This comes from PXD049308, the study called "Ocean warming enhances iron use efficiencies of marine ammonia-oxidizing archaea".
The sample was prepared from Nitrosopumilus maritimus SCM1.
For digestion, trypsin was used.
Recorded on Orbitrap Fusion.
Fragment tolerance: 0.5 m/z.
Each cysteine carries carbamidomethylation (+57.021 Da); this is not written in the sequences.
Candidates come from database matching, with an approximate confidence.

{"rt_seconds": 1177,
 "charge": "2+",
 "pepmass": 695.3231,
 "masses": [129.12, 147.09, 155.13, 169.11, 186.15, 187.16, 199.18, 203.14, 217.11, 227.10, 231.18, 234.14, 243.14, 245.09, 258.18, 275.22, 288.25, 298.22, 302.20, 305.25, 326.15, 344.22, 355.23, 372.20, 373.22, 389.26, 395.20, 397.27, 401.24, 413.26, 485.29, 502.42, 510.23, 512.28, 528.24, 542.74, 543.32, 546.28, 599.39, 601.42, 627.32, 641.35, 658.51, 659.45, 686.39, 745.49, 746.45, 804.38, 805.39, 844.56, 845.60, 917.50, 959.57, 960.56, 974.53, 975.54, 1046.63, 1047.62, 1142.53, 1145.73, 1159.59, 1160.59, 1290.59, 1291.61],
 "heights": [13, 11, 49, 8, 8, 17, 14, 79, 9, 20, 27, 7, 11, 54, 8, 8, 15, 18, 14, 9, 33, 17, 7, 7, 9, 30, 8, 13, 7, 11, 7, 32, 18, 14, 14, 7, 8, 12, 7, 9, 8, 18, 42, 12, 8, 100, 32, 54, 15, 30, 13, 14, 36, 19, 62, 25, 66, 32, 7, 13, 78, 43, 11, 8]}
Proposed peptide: VMGQGIYEDYSK
Estimated probability: 99%
Close rivals: none close
Modified residues: none
Theoretical neutral mass: 1388.6282 Da
Precursor error: +2.5 ppm
Cleavages seen: 11 of 11
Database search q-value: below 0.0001
Protein's organism: Nitrosopumilus maritimus
Observed mass: 1388.632 Da
Peak identities: 129.12 is y1-H2O, 147.09 is y1, 203.14 is a2, 217.11 is y2-NH3, 231.18 is b2, 234.14 is y2, 288.25 is b3, 397.27 is y3, 512.28 is y4, 542.74 is y9-H2O^2+, 641.35 is y5, 686.39 is p-H2O^2+, 804.38 is y6, 805.39 is y6 isotope, 917.50 is y7, 974.53 is y8, 975.54 is y8 isotope, 1142.53 is y10-NH3, 1159.59 is y10, 1160.59 is y10 isotope, 1290.59 is y11, 1291.61 is y11 isotope